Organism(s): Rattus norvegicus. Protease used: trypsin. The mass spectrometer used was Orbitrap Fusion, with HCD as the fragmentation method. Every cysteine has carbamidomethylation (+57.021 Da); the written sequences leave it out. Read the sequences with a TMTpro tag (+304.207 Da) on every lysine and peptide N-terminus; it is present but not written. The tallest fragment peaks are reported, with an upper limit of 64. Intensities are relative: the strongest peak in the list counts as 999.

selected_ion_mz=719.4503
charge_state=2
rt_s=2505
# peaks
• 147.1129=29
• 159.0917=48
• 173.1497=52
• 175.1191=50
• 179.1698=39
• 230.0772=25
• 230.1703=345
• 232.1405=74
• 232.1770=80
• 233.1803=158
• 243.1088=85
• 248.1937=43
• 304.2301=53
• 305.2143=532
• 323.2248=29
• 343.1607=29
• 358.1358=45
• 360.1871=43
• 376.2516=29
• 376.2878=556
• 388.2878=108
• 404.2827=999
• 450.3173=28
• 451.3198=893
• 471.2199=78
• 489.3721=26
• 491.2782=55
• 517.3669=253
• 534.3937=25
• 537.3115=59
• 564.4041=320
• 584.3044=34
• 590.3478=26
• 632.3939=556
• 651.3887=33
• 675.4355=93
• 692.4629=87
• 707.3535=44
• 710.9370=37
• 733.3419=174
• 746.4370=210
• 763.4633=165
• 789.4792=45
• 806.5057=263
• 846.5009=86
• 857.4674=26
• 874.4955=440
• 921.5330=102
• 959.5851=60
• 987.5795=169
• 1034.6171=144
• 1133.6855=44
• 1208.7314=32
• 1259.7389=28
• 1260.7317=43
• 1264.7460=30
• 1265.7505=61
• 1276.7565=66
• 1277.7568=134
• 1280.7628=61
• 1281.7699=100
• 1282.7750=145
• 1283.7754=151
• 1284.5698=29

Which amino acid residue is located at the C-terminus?
K (lysine).

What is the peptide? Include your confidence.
{"VLDNQIK": 0.99}

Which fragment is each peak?
  404.2827 b1
  451.3198 y1
  632.3939 b3
  376.2878 a1
  305.2143 whole tag
  874.4955 b5
  564.4041 y2
  806.5057 y4
  517.3669 b2
  746.4370 b4
  987.5795 b6
  1034.6171 y6
  921.5330 y5
  675.4355 y3-NH3
  692.4629 y3
  846.5009 a5
  243.1088 internal NQ
  471.2199 internal LDNQ
  959.5851 a6
  789.4792 y4-NH3
  358.1358 internal DNQ
  710.9370 parent-NH3++
  343.1607 internal LDN
  489.3721 a2
  857.4674 b5-NH3
  230.0772 internal DN

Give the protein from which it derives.
Citron rho-interacting kinase (Cit, E9PSL7), residues 768 to 774.

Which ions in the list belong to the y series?
y1, y2, y3, y4, y5 and y6.